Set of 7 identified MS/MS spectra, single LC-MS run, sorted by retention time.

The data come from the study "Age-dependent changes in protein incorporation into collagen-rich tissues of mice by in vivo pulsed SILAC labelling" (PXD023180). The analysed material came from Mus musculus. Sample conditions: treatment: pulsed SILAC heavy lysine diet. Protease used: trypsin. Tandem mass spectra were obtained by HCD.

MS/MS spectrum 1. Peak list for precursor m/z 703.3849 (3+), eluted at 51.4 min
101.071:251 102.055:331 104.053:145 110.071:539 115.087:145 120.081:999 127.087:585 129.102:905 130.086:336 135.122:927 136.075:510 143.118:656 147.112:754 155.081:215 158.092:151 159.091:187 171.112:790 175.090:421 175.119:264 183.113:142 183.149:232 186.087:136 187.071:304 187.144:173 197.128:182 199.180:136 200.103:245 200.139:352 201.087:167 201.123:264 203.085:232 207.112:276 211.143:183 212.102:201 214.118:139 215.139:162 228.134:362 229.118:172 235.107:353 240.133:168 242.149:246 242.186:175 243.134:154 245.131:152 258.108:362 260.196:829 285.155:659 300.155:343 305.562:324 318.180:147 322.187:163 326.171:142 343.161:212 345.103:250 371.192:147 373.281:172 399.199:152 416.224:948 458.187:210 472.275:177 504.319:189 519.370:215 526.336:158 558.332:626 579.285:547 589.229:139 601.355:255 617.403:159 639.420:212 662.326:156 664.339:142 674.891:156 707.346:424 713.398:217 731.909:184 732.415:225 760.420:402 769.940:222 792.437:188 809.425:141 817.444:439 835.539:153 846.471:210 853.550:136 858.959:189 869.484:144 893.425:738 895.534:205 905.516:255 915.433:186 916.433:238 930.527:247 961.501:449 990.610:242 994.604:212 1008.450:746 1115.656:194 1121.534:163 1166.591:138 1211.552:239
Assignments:
| m/z | ion |
|---|---|
| 147.112 | y1 +K |
| 260.196 | y2 +I |
| 472.275 | y4 +PD |
| 895.534 | y8 |
| 994.604 | y9 +V |
| 713.398 | y13 2+ |
| 769.940 | y14 2+ +L |
| 869.484 | y16 2+ +AQ |
| 171.112 | b2 +LG |
| 300.155 | b3 +E |
| 371.192 | b4 +A |
| 129.102 | y1-H2O |
| 130.086 | y1-NH3 |
| 242.186 | y2-H2O |
| 858.959 | b17-NH3 2+ |
| 143.118 | a2 |
| 101.071 | imm(Q) |
| 102.055 | imm(E) |
Best candidate: LGEAAQLSCQIVGRPLPDIK (90%)

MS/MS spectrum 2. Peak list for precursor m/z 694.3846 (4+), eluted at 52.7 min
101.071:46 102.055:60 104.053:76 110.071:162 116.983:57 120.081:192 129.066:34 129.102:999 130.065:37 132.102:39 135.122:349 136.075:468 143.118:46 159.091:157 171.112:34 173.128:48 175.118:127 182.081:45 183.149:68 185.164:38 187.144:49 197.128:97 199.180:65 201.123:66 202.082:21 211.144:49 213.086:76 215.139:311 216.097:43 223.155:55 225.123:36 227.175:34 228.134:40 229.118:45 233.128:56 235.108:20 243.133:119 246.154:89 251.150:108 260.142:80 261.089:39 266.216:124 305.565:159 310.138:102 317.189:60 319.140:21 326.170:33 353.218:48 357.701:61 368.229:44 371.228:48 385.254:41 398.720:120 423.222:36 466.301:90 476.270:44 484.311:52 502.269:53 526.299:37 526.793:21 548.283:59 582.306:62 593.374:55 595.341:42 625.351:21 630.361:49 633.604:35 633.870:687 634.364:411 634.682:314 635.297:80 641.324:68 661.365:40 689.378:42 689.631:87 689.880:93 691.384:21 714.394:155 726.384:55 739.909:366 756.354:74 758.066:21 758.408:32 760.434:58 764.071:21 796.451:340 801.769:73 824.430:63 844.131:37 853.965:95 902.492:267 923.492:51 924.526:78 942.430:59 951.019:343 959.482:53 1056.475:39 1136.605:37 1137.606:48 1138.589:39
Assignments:
| m/z | ion |
|---|---|
| 175.118 | y1 +R |
| 385.254 | y3 +PI |
| 714.394 | y6 +PTM |
| 357.701 | y6 2+ |
| 924.526 | y8 +PI |
| 633.870 | y11 2+ +SRV |
| 691.384 | y12 2+ +D |
| 739.909 | y13 2+ +P |
| 796.451 | y14 2+ +I |
| 853.965 | y15 2+ +D |
| 902.492 | y16 2+ +P |
| 951.019 | y17 2+ +P |
| 844.131 | y22 3+ |
| 243.133 | b2 +EI |
| 371.228 | b3 +K |
| 484.311 | b4 +L |
| 368.229 | y3-NH3 |
| 625.351 | y11-NH3 2+ |
| 225.123 | b2-H2O |
| 353.218 | b3-H2O |
| 466.301 | b4-H2O |
| 595.341 | b5-H2O |
| 726.384 | b6-H2O |
| 476.270 | b8-H2O 2+ |
| 582.306 | b10-H2O 2+ |
| 102.055 | a1 |
| 215.139 | a2 |
| 689.378 | prec-H2O 4+ |
| 689.631 | prec-NH3 4+ |
| 310.138 | PPD internal |
| 326.170 | PDI internal |
| 423.222 | PPDI internal |
| 502.269 | KLEM internal |
| 635.297 | PPDIPD internal |
| 104.053 | imm(M) |
| 689.880 | prec-NH3 4+ 13C |
Best candidate: EIKLEMKPPDIPDSRVPIPTMPIR via the M+2 peak (99%)

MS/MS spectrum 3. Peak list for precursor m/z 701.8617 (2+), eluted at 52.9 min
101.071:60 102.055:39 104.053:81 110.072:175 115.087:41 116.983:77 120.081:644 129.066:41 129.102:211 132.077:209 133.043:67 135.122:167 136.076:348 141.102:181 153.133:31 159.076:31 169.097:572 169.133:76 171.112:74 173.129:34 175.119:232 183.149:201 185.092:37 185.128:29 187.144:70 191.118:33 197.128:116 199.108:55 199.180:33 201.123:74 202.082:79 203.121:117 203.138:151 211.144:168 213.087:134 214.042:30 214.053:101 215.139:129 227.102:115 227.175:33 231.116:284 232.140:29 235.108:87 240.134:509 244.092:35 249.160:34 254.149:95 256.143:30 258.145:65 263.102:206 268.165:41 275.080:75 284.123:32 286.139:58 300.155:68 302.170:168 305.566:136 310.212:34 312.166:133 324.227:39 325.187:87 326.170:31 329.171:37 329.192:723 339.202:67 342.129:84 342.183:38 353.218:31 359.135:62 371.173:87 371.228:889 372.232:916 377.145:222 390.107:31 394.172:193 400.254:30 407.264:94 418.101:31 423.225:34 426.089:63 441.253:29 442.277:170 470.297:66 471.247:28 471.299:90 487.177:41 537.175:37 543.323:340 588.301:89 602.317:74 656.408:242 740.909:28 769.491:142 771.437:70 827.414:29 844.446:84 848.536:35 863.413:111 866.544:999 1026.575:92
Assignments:
| m/z | ion |
|---|---|
| 175.119 | y1 +R |
| 232.140 | y2 +G |
| 329.192 | y3 +P |
| 442.277 | y4 +I |
| 543.323 | y5 +T |
| 656.408 | y6 +L |
| 769.491 | y7 +L |
| 866.544 | y8 +P |
| 1026.575 | y9 +C(+57.02) |
| 263.102 | b2 +FD |
| 377.145 | b3 +N |
| 537.175 | b4 +C(+57.02) |
| 312.166 | y3-NH3 |
| 848.536 | y8-H2O |
| 359.135 | b3-H2O |
| 235.108 | a2 |
| 268.165 | IPG internal |
| 324.227 | PLL internal |
| 371.173 | C(+57.02)PL internal |
| 390.107 | DNC(+57.02) internal |
| 120.081 | imm(F) |
| 133.043 | imm(C(cam)) |
Best candidate: FDNC(+57.02)PLLTIPGR (99%)

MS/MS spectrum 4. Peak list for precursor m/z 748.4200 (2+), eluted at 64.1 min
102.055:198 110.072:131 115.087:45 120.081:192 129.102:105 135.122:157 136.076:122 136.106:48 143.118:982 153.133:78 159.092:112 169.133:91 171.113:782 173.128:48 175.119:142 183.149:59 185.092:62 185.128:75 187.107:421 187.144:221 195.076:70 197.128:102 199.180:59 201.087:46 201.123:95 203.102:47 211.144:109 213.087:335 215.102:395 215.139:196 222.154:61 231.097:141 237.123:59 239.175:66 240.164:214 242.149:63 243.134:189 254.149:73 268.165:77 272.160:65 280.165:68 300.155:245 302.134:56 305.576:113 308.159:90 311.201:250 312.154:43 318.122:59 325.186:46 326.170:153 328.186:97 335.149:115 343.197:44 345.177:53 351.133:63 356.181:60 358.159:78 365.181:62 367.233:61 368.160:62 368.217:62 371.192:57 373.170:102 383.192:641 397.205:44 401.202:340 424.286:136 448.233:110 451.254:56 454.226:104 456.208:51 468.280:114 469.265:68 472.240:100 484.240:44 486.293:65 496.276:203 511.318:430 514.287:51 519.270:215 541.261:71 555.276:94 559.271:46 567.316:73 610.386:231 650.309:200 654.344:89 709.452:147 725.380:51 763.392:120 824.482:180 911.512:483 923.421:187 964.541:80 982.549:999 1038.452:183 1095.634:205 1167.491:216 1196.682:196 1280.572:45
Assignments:
| m/z | ion |
|---|---|
| 153.133 | y1 +K(+6.02) |
| 240.164 | y2 +S |
| 311.201 | y3 +A |
| 424.286 | y4 +L |
| 511.318 | y5 +S |
| 610.386 | y6 +V |
| 709.452 | y7 +V |
| 824.482 | y8 +D |
| 911.512 | y9 +S |
| 982.549 | y10 +A |
| 1095.634 | y11 +I |
| 1196.682 | y12 +T |
| 171.113 | b2 +GL |
| 300.155 | b3 +E |
| 401.202 | b4 +T |
| 514.287 | b5 +I |
| 135.122 | y1-H2O |
| 136.106 | y1-NH3 |
| 222.154 | y2-H2O |
| 964.541 | y10-H2O |
| 383.192 | b4-H2O |
| 496.276 | b5-H2O |
| 567.316 | b6-H2O |
| 654.344 | b7-H2O |
| 143.118 | a2 |
| 272.160 | a3 |
| 486.293 | a5 |
| 173.128 | SL-CO internal |
| 185.128 | IA internal |
| 187.107 | VS internal |
| 187.144 | TI-CO internal |
| 197.128 | TI-H2O internal |
| 201.123 | SL internal |
| 203.102 | ET-CO internal |
| 213.087 | ET-H2O internal |
| 215.102 | DV internal |
| 215.139 | TI internal |
| 231.097 | ET internal |
| 243.134 | LE internal |
| 302.134 | SDV internal |
| 373.170 | ASDV internal |
| 102.055 | imm(E) |
Best candidate: GLETIASDVVSLASK(+6.02) (99%)

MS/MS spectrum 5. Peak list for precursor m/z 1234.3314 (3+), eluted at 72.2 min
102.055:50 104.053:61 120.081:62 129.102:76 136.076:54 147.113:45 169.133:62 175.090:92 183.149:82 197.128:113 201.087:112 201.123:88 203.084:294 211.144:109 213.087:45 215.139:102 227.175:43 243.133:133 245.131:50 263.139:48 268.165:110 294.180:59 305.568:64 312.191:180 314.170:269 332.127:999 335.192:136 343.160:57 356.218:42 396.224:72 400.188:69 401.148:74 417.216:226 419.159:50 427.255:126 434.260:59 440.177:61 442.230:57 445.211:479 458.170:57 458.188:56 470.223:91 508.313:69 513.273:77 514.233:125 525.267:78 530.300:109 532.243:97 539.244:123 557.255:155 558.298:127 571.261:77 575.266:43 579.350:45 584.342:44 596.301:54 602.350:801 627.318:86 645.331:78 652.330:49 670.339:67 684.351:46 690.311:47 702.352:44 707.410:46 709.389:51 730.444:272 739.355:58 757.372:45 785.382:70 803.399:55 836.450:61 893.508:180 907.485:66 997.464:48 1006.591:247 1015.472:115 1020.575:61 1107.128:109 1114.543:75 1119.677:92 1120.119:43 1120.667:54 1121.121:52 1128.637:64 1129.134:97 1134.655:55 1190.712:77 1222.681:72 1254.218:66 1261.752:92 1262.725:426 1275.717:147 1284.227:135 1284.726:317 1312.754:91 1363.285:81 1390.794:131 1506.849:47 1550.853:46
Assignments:
| m/z | ion |
|---|---|
| 147.113 | y1 +K |
| 335.192 | y3 +ST |
| 434.260 | y4 +V |
| 602.350 | y6 +PA |
| 730.444 | y7 +K |
| 893.508 | y8 +Y |
| 1006.591 | y9 +L |
| 1119.677 | y10 +I |
| 1190.712 | y11 +A |
| 1261.752 | y12 +A |
| 1390.794 | y13 +E |
| 1128.637 | y21 2+ |
| 1284.227 | y24 2+ +PLT |
| 203.084 | b2 +MA |
| 332.127 | b3 +E |
| 445.211 | b4 +I |
| 558.298 | b5 +L |
| 645.331 | b6 +S |
| 702.352 | b7 +G |
| 803.399 | b8 +T |
| 129.102 | y1-H2O |
| 584.342 | y6-H2O |
| 1120.119 | y21-NH3 2+ |
| 1275.717 | y24-NH3 2+ |
| 627.318 | b6-H2O |
| 785.382 | b8-H2O |
| 1015.472 | b10-H2O |
| 1114.543 | b11-H2O |
| 175.090 | a2 |
| 417.216 | a4 |
| 530.300 | a5 |
| 169.133 | VP-CO internal |
| 183.149 | PL-CO internal |
| 197.128 | VP internal |
| 201.087 | AE internal |
| 201.123 | LS internal |
| 211.144 | PL internal |
| 215.139 | LT internal |
| 227.175 | IL internal |
| 243.133 | EI internal |
| 268.165 | PVA internal |
| 294.180 | PLT-H2O internal |
| 312.191 | PLT internal |
| 314.170 | AEI internal |
| 356.218 | EIL internal |
| 427.255 | AEIL internal |
| 508.313 | PLTPV internal |
| 579.350 | PLTPVA internal |
| 102.055 | imm(E) |
| 104.053 | imm(M) |
| 136.076 | imm(Y) |
| 1129.134 | y21 2+ 13C |
| 1284.726 | y24 2+ 13C |
Best candidate: MAEILSGTETVPLTPVAQ(+0.98)EALREAAILYKPAVSTK via the M+2 peak (90%)

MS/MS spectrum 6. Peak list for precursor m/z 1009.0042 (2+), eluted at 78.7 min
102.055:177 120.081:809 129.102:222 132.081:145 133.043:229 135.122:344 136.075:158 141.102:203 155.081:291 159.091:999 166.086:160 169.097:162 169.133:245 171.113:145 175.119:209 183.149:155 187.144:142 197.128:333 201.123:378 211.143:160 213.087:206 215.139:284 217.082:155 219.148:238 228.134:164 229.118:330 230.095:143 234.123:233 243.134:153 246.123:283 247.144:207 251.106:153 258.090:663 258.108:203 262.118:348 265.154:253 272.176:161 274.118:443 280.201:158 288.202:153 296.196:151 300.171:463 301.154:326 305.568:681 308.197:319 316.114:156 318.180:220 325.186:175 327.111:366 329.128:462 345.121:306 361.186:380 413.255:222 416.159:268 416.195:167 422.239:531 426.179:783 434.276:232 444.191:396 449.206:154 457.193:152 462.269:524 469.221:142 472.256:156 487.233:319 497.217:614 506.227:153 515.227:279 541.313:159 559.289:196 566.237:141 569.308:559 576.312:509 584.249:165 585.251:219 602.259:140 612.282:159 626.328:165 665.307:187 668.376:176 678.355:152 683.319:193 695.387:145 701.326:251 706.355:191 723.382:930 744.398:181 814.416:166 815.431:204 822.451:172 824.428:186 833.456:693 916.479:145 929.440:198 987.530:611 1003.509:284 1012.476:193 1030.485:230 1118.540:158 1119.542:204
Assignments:
| m/z | ion |
|---|---|
| 166.086 | y1 +F |
| 265.154 | y2 +V |
| 833.456 | y7 |
| 987.530 | y9 +PG |
| 169.097 | b2 +AP |
| 329.128 | b3 +C(+57.02) |
| 416.159 | b4 +S |
| 515.227 | b5 +V |
| 602.259 | b6 +S |
| 701.326 | b7 +V |
| 814.416 | b8 +L |
| 929.440 | b9 +D |
| 1030.485 | b10 +T |
| 247.144 | y2-H2O |
| 497.217 | b5-H2O |
| 584.249 | b6-H2O |
| 683.319 | b7-H2O |
| 1012.476 | b10-H2O |
| 141.102 | a2 |
| 487.233 | a5 |
| 308.197 | PPI internal |
| 325.186 | PIN internal |
| 327.111 | PC(+57.02)S-H2O internal |
| 345.121 | PC(+57.02)S internal |
| 361.186 | NFV internal |
| 422.239 | PPIN internal |
| 444.191 | PC(+57.02)SV internal |
| 462.269 | PGPPI internal |
| 472.256 | PINF internal |
| 569.308 | PPINF internal |
| 576.312 | PGPPIN internal |
| 668.376 | PPINFV internal |
| 120.081 | imm(F) |
| 133.043 | imm(C(cam)) |
Best candidate: APC(+57.02)SVSVLDTPGPPINFVF (99%)

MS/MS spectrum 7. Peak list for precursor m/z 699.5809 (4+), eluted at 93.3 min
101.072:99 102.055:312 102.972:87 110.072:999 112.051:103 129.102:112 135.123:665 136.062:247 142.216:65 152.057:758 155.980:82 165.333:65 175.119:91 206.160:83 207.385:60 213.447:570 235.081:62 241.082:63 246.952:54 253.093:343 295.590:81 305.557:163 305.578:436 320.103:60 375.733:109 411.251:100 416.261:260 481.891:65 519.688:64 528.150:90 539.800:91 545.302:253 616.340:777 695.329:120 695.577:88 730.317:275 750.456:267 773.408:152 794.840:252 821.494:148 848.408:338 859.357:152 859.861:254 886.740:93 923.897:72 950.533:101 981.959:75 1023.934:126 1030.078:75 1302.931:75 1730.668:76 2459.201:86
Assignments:
| m/z | ion |
|---|---|
| 175.119 | y1 +R |
| 416.261 | y3 +LQ |
| 545.302 | y4 +E |
| 616.340 | y5 +A |
| 253.093 | b2 +HD |
| 528.150 | b4 +C(+57.02)D |
| 730.317 | b11 2+ |
| 794.840 | b12 2+ +E |
| 859.357 | b13 2+ +E |
| 235.081 | b2-H2O |
| 101.072 | imm(Q) |
| 102.055 | imm(E) |
| 110.072 | imm(H) |
| 859.861 | b13 2+ 13C |
Best candidate: HDC(+57.02)DLLREQYEEEMEAKAELQR via the M+3 peak (90%)